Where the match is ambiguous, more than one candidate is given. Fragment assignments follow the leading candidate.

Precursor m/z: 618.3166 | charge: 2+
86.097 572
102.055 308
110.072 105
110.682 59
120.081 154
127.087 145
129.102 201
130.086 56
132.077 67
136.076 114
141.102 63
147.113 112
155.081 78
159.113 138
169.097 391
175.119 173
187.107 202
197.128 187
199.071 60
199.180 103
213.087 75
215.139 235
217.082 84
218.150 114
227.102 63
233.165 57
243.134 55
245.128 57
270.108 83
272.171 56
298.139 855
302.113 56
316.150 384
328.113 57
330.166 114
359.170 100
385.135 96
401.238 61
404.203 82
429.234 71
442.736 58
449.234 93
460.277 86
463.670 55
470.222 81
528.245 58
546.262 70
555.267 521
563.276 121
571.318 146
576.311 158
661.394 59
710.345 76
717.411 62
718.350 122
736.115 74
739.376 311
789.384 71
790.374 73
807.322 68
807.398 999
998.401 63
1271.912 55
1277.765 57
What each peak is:
y1 +K 147.113
y4 +STN 449.234
y5 +N 563.276
y6 +F 710.345
y7 +P 807.398
y7^2 404.203
b2 +VS 187.107
b3 +E 316.150
b4 +I 429.234
y1-H2O 129.102
y1-NH3 130.086
y7-H2O 789.384
y7-NH3 790.374
b2-H2O 169.097
b3-H2O 298.139
a2 159.113
a4 401.238
internal SE-H2O 199.071
internal EI-CO 215.139
internal SE 217.082
internal EI 243.134
internal PF 245.128
internal SEI 330.166
internal PFN 359.170
imm(L/I) 86.097
imm(E) 102.055
imm(F) 120.081
Proposed peptide: VSEIPFNSTNK
ID confidence: almost certain
Mods: none | Molecular formula: C54H86N14O19 | Precursor mass error: -0.6 ppm | Matched intensity: 60% | Protein's organism: Dicentrarchus labrax | Residues whose order the peaks leave open: V1-S2, S8-N10

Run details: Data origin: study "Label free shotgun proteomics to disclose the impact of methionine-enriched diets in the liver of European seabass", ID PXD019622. Species of origin: Dicentrarchus labrax. Sample conditions: material: liver; time: 85 days of feeding. Protease for the digest: trypsin. Spectrometer: Q Exactive.